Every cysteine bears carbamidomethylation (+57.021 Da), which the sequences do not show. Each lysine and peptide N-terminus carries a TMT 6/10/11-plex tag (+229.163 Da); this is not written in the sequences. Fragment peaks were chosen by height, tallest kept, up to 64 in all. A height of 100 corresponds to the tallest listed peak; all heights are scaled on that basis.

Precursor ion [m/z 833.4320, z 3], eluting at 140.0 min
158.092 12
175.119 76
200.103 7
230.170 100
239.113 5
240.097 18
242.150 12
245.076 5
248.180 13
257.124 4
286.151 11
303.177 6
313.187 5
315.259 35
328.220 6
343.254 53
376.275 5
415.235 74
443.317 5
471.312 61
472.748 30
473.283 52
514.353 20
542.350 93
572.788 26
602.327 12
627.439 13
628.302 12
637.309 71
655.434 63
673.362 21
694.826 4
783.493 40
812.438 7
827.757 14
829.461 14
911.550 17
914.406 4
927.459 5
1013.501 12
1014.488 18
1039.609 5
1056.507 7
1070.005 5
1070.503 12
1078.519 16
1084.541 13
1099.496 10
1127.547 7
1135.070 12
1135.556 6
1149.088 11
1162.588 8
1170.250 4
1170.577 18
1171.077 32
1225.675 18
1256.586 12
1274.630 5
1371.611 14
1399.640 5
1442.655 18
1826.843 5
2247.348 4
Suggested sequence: IQALQQQADEAEDRAQ(+0.98)GLQR
ID confidence: near certain
Other contenders: none in contention
Molecular formula: C100[13C]4H173N32[15N]O38
Monoisotopic mass: 2497.2724 Da
Cleavages seen: 17 of 19
Species: Homo sapiens
Residues the ladder does not order: A11-E12, G17-L18
Identified fragments:
- tag ion, 230.170
- b3, 542.350
- y1, 175.119
- y7++, 415.235
- y11++, 637.309
- b4, 655.434
- b2, 471.312
- b1, 343.254
- y4, 473.283
- b5, 783.493
- a1, 315.259
- y8++, 472.748
- y10++, 572.788
- y6, 673.362
- a3, 514.353
- y13-NH3, 1442.655
- b9, 1225.675
- y18++, 1014.488
- b6, 911.550
- y19++, 1078.519
- precursor-NH3+++, 827.757
- y7, 829.461
- y12-NH3, 1371.611
- a4, 627.439
- y11-NH3, 1256.586
- y11-H2O++, 628.302
- int. LQ, 242.150
- y1-NH3, 158.092
- b16++, 1013.501
- y5, 602.327
- y2-NH3, 286.151
- b19++, 1162.588
- y10-NH3, 1127.547
- y7-NH3, 812.438
- int. QA, 200.103
- y9-NH3, 1056.507
- y2, 303.177
- int. QAL, 313.187
- a2, 443.317
- int. DE, 245.076
- y8-NH3, 927.459
- b7, 1039.609
- y19-NH3++, 1070.005
- y12++, 694.826
- int. QQ, 257.124

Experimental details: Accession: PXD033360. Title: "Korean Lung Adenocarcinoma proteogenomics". Taxonomy: Homo sapiens. Sample conditions: material: lung tissue; clinical group: never-smoker lung adenocarcinoma without EGFR or ALK alteration; extract: tryptic peptides, high-pH reversed-phase fraction, global proteome; fraction: 5. Proteolysis was carried out with trypsin. Peptides were fragmented with HCD and the spectra were recorded on Q Exactive.